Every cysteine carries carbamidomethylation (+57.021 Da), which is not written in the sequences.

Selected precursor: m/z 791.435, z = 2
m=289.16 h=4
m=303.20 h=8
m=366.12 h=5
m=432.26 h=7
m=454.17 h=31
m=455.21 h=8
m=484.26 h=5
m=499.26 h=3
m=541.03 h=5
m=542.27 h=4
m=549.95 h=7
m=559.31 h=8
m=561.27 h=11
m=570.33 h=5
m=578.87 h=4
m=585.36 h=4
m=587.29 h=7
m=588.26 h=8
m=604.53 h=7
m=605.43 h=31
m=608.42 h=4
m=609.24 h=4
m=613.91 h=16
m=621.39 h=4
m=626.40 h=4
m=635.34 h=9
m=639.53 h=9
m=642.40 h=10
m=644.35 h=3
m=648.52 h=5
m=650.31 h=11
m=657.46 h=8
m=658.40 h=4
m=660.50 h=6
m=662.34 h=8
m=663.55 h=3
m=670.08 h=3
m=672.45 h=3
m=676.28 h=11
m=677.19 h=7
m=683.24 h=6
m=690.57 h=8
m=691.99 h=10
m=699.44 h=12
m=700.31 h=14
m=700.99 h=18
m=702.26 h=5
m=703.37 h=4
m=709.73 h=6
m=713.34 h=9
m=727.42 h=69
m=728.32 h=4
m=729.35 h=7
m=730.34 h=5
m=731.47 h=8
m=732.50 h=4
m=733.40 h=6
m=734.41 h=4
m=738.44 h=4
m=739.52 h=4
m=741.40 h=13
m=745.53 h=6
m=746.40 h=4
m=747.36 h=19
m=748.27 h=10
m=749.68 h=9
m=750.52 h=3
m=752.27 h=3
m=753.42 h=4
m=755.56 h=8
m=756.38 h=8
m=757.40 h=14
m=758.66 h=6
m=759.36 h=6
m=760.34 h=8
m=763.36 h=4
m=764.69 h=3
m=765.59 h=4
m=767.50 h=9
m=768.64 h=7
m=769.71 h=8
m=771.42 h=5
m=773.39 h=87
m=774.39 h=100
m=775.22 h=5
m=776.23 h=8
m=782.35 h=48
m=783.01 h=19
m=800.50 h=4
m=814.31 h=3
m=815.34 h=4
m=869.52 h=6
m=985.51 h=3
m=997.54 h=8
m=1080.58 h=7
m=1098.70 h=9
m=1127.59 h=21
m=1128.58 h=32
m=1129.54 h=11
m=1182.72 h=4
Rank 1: SPNTGKKSGKIKSSY (99%)
Modifications: none
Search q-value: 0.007
Organism: Homo sapiens
Precursor neutral mass: 1580.855 Da
Order not shown by the fragments: S1-P2, G5-K6, G9-K10
Explained peaks: 484.26: y4, 585.36: b6, 613.91: b12(2+), 642.40: y12(2+), 699.44: y13(2+), 700.99: b14(2+), 713.34: b7, 800.50: b8, 869.52: y8, 985.51: b10, 997.54: y9, 1080.58: b11-H2O, 1098.70: b11, 1182.72: y11

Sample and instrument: The sample under study is from Homo sapiens. Sample conditions: method: Orbitrap Fusion Lumos, chymotrypsin digest, CID. The enzyme used for digestion was chymotrypsin. Acquired with CID fragmentation. Fragment tolerance: 0.5 m/z.